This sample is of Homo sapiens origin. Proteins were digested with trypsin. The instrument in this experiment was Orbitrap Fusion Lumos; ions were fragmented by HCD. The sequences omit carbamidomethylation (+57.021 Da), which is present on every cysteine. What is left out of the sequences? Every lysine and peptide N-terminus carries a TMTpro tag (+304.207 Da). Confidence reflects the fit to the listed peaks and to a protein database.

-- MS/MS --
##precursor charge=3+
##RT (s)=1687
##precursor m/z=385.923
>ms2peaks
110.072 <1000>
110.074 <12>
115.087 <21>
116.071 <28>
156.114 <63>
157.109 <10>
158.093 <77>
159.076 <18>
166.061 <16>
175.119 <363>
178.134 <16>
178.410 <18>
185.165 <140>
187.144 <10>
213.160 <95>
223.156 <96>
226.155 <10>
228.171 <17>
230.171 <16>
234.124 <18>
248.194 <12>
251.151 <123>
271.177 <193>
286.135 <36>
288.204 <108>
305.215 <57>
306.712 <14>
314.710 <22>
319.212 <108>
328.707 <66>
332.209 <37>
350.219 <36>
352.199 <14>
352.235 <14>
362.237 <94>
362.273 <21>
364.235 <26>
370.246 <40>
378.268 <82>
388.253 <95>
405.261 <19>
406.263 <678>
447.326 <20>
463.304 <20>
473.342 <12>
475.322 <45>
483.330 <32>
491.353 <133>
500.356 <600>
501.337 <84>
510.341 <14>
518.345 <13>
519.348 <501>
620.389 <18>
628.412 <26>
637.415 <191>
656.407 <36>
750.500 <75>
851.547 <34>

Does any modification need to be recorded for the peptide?
No modification to report.

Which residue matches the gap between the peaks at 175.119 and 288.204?
The separation is 113.085, consistent with leucine or isoleucine (L/I) at residue mass 113.084.

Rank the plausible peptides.
TLHLVLR - 95%

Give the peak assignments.
110.072: H immonium, 157.109: y_1-18, 158.093: y_1-17, 175.119: y_1, 185.165: internal-LV-28, 213.160: internal-LV, 223.156: internal-LH-28, 251.151: internal-LH, 271.177: y_2-17, 288.204: y_2, 305.215: whole tag, 319.212: y_5^2, 328.707: b_3^2, 350.219: internal-HLV, 364.235: internal-LHL, 370.246: y_3-17, 378.268: a_1, 406.263: b_1, 463.304: internal-LHLV, 483.330: y_4-17, 491.353: a_2, 500.356: y_4, 501.337: b_2-18, 519.348: b_2, 620.389: y_5-17, 628.412: a_3, 637.415: y_5, 656.407: b_3, 750.500: y_6

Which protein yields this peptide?
Ubiquitin-ribosomal protein eL40 fusion protein (UBA52, P62987), residues 66 to 72 (other genes whose proteins hold it: 3).

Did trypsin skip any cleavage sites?
There are none.

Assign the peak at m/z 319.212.
m/z 319.212 is labelled y_5^2, which refers to the last 5 residues (HLVLR), charge 2+.